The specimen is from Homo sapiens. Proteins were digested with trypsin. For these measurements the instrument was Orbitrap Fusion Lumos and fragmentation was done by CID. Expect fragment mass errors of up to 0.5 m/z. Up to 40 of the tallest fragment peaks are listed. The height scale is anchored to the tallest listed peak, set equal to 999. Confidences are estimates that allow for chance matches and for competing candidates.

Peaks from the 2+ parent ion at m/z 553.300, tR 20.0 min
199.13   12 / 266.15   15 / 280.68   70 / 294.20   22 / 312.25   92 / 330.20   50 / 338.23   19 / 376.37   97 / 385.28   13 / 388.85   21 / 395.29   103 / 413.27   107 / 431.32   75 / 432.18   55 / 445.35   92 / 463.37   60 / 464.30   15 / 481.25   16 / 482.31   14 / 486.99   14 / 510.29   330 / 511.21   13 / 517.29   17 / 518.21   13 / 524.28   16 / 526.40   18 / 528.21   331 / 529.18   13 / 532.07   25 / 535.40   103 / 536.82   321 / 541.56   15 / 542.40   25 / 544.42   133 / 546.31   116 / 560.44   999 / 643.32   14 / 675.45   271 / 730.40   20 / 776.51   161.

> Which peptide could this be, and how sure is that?
  ESLTDPSK(tmt) | high

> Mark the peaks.
mz,ion
560.44,y3
528.21,b5-H2O
675.45,y4
776.51,y5
544.42,prec-H2O++
546.31,b5
413.27,b4-H2O
376.37,y1
445.35,y2-H2O or y6++
312.25,b3-H2O
431.32,b4
463.37,y2
330.20,b3
542.40,y3-H2O
388.85,y5++
730.40,b7
464.30,y2 isotope
643.32,b6
529.18,b5-H2O isotope

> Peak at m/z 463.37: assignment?
At m/z 463.37: y2, corresponding to the last 2 residues (SK), charge 1+.

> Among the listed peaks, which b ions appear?
b3, b4, b5, b6 and b7.

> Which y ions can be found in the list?
y1, y2, y3, y4 and y5.